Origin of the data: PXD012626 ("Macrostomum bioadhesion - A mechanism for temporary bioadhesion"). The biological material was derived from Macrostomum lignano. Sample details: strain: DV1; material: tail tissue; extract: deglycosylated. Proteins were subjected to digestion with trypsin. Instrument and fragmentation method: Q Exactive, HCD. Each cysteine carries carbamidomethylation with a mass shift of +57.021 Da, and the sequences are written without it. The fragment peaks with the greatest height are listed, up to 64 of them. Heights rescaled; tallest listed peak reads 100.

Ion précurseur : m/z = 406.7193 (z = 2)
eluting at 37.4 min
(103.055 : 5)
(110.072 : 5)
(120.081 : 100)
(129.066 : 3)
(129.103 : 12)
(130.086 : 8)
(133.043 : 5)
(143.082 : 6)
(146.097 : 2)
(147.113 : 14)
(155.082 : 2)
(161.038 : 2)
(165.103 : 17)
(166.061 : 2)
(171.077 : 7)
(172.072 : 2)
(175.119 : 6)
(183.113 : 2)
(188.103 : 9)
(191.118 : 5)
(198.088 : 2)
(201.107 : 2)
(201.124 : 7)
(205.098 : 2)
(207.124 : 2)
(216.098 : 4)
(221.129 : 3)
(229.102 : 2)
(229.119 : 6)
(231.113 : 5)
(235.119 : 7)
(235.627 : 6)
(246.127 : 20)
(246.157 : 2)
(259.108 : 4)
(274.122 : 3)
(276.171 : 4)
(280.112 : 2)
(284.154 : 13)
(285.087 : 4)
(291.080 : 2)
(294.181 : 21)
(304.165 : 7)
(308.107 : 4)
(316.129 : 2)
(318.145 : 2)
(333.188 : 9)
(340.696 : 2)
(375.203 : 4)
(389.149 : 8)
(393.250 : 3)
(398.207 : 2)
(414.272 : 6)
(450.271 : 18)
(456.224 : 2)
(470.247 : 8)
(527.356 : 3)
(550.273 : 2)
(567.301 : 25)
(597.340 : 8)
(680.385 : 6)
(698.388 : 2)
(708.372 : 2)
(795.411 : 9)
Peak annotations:
120.081,Imm-F
129.103,y1-H2O
130.086,y1-NH3
147.113,y1
188.103,a2
198.088,b2-H2O
205.098,int. FG
216.098,b2
276.171,y2-H2O
294.181,y2
304.165,int. FGV
340.696,y6-H2O++
393.250,y3
398.207,prec-NH3++
450.271,y4
597.340,y5
698.388,y6
Peptide call: NTFGVFK, 99%
PTMs: none
Monoisotopic mass: 811.4228 Da
Precursor error: +1.5 ppm
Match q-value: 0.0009
Likely co-fragmented peptide: FCIDLPHSAR, charge 3, m/z 405.87; its peaks: y1 175.119, y2 246.157, b2 308.107, y3 333.188, y4 470.247, y5 567.301, y6 680.385, y7 795.411